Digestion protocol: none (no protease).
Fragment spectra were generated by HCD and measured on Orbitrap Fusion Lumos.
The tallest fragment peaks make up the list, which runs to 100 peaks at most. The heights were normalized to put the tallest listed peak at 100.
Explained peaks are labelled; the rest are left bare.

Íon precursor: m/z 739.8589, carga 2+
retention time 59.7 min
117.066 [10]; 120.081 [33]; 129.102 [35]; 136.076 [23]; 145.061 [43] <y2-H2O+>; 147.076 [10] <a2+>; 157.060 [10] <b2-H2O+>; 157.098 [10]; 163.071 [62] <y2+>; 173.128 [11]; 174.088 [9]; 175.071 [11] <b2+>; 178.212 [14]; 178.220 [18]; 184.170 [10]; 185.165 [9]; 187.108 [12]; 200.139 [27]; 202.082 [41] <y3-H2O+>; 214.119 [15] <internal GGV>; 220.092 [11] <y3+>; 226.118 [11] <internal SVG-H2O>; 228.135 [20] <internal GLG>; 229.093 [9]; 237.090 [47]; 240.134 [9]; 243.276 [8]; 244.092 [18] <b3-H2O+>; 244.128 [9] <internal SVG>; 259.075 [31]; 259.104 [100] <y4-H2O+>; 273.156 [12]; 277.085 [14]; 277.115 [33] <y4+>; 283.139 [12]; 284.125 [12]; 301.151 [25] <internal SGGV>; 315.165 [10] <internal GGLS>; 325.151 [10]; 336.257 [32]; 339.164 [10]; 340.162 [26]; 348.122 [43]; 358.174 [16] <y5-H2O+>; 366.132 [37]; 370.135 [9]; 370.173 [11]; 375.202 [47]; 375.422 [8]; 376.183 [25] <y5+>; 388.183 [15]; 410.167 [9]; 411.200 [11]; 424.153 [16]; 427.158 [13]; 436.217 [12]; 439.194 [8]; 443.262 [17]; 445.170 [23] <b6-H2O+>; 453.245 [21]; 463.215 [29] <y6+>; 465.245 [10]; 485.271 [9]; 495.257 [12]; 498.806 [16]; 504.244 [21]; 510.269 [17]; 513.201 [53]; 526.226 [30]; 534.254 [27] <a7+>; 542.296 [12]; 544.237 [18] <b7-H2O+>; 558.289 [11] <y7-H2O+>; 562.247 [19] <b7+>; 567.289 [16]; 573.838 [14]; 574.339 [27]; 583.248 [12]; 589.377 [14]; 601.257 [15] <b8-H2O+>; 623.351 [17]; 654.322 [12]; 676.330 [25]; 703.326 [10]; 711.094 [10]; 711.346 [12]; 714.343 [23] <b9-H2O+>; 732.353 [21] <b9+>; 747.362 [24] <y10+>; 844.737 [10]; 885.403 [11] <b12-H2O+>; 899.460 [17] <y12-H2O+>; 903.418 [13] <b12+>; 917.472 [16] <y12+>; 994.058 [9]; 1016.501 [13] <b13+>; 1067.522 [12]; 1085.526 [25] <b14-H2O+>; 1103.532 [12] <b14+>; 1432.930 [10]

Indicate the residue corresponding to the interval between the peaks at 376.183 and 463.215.
Peak-to-peak difference 87.032; matches serine (S), residue mass 87.032.

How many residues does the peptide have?
19 residues.

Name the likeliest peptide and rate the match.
{"SSSSGGVGLGGGLSVGGSG": 0.99}